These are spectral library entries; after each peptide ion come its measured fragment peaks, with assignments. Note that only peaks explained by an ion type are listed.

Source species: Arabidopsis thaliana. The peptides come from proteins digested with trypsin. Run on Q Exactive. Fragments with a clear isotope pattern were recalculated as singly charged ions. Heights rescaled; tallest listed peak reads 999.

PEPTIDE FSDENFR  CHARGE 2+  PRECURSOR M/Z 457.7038
120.080(999) imm. F
175.118(176) y1
207.112(251) a2
235.106(79) b2
305.159(39) y2-NH3
322.185(48) y2
436.228(145) y3
547.259(43) y4-H2O
565.269(349) y4
680.296(641) y5
767.327(836) y6
Probability correct: 0.99